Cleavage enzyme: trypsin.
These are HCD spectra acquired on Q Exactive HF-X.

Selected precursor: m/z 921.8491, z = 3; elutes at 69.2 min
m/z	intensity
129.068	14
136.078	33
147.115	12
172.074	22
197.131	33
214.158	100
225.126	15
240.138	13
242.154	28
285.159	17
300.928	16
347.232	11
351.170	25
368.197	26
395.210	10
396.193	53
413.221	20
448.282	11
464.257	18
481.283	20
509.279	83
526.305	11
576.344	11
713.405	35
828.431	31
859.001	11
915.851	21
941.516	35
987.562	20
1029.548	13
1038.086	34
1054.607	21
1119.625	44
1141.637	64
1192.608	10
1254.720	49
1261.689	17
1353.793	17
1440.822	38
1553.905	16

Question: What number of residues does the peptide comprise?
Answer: Peptide length = 25 residues.

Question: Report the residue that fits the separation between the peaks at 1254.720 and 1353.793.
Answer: The gap comes to 99.073. The residue that fits is valine (V), residue mass 99.068.

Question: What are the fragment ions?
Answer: 136.078 [Imm-Y] | 147.115 [y1] | 172.074 [internal GN] | 214.158 [a2] | 225.126 [b2-NH3] | 242.154 [b2] | 285.159 [internal IGN] | 347.232 [y3] | 395.210 [b4-H2O] | 396.193 [b4-NH3] | 413.221 [b4] | 448.282 [y4] | 509.279 [b5-NH3] | 526.305 [b5] | 576.344 [y5] | 713.405 [y6] | 828.431 [y7] | 915.851 [precursor-H2O+++] | 941.516 [y8] | 987.562 [y18++] | 1029.548 [b10-H2O] | 1038.086 [y19++] | 1054.607 [y9] | 1119.625 [y20++] | 1141.637 [y10] | 1192.608 [b11-H2O] | 1254.720 [y11] | 1261.689 [y23++] | 1353.793 [y12] | 1440.822 [y13] | 1553.905 [y14]

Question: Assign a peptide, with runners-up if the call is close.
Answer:
1. QIGNIYTGSLYLSVISLLDHQTSLK (prob. 99%)